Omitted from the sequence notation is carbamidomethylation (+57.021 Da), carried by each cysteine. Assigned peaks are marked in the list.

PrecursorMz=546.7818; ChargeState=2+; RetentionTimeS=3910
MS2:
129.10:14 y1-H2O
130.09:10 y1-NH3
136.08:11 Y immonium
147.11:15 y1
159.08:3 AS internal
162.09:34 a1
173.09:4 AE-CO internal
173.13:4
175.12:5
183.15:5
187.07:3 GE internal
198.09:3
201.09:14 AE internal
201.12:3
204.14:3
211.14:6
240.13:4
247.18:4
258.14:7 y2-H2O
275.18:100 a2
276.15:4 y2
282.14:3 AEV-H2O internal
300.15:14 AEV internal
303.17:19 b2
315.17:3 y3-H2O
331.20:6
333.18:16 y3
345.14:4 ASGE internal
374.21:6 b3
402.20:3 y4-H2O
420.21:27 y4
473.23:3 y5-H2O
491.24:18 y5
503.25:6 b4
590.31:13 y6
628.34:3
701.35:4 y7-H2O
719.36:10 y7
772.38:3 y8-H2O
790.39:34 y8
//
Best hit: (+26.02)-YLAEVASGEK (highly likely, 85%)
Precursor mass error: -0.8 ppm
Explained intensity: 90%
Cleavages seen: 8 of 9
Source protein: 14-3-3 protein eta (YWHAH, Q04917)
Neutral mass: 1091.549 Da
Residues the ladder does not order: Y1-L2

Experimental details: Species sampled: Homo sapiens. OCI-AML5 cells treated with DMSO or 8 µM S656 for 5 h, lysed in Triton X-100 buffer, trypsin digested; Q Exactive HF with FAIMS stepping six compensation voltages, m/z 540-661 window; PEAKS X Pro and DEP analysis. The sample: strain: OCI-AML5; material: cells. The sample was digested using trypsin. Setup: Q Exactive HF, HCD.